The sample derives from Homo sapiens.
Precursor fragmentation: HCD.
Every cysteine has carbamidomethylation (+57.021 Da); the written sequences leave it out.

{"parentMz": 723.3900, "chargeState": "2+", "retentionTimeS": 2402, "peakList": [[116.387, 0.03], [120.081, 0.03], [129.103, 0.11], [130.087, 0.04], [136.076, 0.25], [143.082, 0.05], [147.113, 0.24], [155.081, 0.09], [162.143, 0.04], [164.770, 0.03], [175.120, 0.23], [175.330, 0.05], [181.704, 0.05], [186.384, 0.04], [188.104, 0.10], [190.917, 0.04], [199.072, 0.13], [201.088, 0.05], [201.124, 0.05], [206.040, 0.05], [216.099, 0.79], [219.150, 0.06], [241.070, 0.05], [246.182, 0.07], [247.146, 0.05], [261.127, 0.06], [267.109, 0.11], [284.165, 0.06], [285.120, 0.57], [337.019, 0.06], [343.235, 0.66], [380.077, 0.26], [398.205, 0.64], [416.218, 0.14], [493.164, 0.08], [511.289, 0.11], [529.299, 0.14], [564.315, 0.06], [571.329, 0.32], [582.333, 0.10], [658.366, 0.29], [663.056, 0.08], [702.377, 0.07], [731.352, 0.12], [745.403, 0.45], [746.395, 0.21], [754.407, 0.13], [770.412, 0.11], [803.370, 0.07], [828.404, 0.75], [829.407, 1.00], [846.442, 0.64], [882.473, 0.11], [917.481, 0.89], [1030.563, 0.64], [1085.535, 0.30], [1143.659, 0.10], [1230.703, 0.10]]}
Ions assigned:
147.113 y1 +K
246.182 y2 +V
343.235 y3 +P
571.329 y5 +PM
658.366 y6 +S
846.442 y8 +TS
917.481 y9 +A
1030.563 y10 +L
1143.659 y11 +L
216.099 b2 +NT
416.218 b4 +SL
529.299 b5 +L
129.103 y1-H2O
130.087 y1-NH3
199.072 b2-NH3
285.120 b3-H2O
398.205 b4-H2O
511.289 b5-H2O
582.333 b6-H2O
770.412 b8-H2O
1085.535 b11-H2O
188.104 a2
201.124 SL internal
Top candidate: NTSLLATSSPMPVK, 99%
Modified residues: none | Elemental formula: C62H108N16O21S | Error: +4.1 ppm | Share of listed intensity explained: 59% | Protein: Homeobox protein CDX-1 (CDX1, P47902) | Residues: 247-260 | Observed mass: 1444.765 Da | Residues whose order the peaks leave open: N1-T2, T7-S8, P10-M11